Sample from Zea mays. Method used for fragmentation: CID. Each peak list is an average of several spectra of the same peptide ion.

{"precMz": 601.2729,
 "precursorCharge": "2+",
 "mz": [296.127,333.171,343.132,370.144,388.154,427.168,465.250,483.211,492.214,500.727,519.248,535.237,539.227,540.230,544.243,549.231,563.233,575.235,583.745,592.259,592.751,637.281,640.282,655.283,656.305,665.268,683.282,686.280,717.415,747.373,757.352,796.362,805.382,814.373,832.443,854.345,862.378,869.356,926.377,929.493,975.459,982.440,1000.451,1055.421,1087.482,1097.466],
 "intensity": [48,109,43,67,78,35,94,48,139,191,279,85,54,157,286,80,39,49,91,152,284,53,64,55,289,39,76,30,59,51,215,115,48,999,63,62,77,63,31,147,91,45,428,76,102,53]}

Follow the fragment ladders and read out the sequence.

The precursor m/z of 601.2729 at charge 2+ translates to a neutral mass of 1200.531 Da.

y ladder (C-terminus first), start = water + proton (19.018):
y ion 333.171: +314.153 = a gap (could be Q + W, in either order)
y ion 519.248: +186.077 = W
y ion 656.305: +137.057 = H
y ion 757.352: +101.047 = T
y ion 814.373: +57.021 = G
y ion 1000.451: +186.078 = W
y ion 1087.482: +87.031 = S
Taking the last y ion from MH+ leaves 114.06 = N

b ladder, starting at 1.007 for a proton, read from the N-terminus:
b ion 388.154: +387.147 = unidentified residues
b ion 683.282: +295.128 = unidentified residues
b ion 869.356: +186.074 = W
b ion 926.377: +57.021 = G
b ion 1055.421: +129.044 = E
From the final b ion to the whole peptide (MH+ minus water): 128.11 = K

The match is NSWGTHWGEK (calculated mass 1200.531 Da).

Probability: 0.99
Annotation: y3 (333.17); y4 (519.25); y5 (656.31); y6 (757.35); y7 (814.37); y8 (1000.45); y8^2 (500.73); y9 (1087.48); y9^2 (544.24); b3 (388.15); b6 (683.28); b7 (869.36); b8 (926.38); b9 (1055.42); y7-H2O (796.36); y8-H2O (982.44); y8-NH3^2 (492.21); y9-H2O^2 (535.24); b3-H2O (370.14); b4-H2O (427.17); b6-H2O (665.27); a6 (655.28); prec-H2O^2 (592.26); prec-NH3^2 (592.75); internal-GTH (296.13)